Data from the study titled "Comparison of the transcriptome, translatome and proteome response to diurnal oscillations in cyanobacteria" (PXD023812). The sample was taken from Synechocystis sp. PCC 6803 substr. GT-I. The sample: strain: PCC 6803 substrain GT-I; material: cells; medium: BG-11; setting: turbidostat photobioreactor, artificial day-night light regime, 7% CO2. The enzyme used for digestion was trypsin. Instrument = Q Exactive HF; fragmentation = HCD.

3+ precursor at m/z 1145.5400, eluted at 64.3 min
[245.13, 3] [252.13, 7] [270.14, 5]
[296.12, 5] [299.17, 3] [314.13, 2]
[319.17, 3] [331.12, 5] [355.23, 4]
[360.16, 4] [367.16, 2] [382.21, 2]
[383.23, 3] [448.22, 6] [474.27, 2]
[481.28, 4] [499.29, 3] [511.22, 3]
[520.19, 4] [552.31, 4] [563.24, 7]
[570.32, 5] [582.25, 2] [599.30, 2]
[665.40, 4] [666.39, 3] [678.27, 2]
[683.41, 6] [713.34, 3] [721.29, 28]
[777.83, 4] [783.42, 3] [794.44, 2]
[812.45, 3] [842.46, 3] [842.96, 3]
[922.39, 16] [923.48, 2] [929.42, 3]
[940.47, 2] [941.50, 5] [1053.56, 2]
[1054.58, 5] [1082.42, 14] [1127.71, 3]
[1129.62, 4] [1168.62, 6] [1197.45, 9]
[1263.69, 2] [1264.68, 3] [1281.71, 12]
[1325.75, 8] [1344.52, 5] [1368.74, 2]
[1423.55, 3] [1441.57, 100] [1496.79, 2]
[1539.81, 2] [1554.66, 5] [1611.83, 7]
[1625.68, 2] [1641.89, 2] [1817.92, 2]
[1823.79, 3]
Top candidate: LGQTVAIEELNISQDPTAIPFDC[Carbamidomethyl]PFDDEGSR
Confidence: very high
Modified residues: carbamidomethylation on C23 | Formula: C148H228N38O54S | Monoisotopic mass: 3433.5984 Da | Precursor mass error: -0.1 ppm | Explained intensity: 86% | Cleavages seen: 23 of 30 | Measured neutral mass: 3433.598 Da | Stretches of unproven order: L1-Q3, T4-V5, P16-T17, P24-F25, G29-R31
Peak assignments:
[245.13, 3][y2-NH3] [252.13, 7][PTA-H2O internal] [270.14, 5][PTA internal]
[296.12, 5][DPT-H2O internal] [299.17, 3][b3] [314.13, 2][DPT internal]
[319.17, 3][y3] [331.12, 5][y6-NH3²⁺] [355.23, 4][?]
[360.16, 4][PFD internal] [367.16, 2][?] [382.21, 2][b4-H2O]
[383.23, 3][PTAI internal] [448.22, 6][y4] [474.27, 2][?]
[481.28, 4][b5-H2O] [499.29, 3][b5] [511.22, 3][?]
[520.19, 4][PFDC[Carbamidomethyl] internal] [552.31, 4][b6-H2O] [563.24, 7][y5]
[570.32, 5][b6] [582.25, 2][?] [599.30, 2][?]
[665.40, 4][b7-H2O] [666.39, 3][b7-NH3] [678.27, 2][y6]
[683.41, 6][b7] [713.34, 3][?] [721.29, 28][y12²⁺]
[777.83, 4][y13²⁺] [783.42, 3][?] [794.44, 2][b8-H2O]
[812.45, 3][b8] [842.46, 3][?] [842.96, 3][?]
[922.39, 16][y8] [923.48, 2][b9-H2O] [929.42, 3][?]
[940.47, 2][?] [941.50, 5][b9] [1053.56, 2][?]
[1054.58, 5][b10] [1082.42, 14][y9] [1127.71, 3][?]
[1129.62, 4][?] [1168.62, 6][b11] [1197.45, 9][y10]
[1263.69, 2][b12-H2O] [1264.68, 3][b12-NH3] [1281.71, 12][b12]
[1325.75, 8][?] [1344.52, 5][y11] [1368.74, 2][b13]
[1423.55, 3][y12-H2O] [1441.57, 100][y12] [1496.79, 2][b14]
[1539.81, 2][?] [1554.66, 5][y13] [1611.83, 7][b15]
[1625.68, 2][y14] [1641.89, 2][?] [1817.92, 2][?]
[1823.79, 3][y16]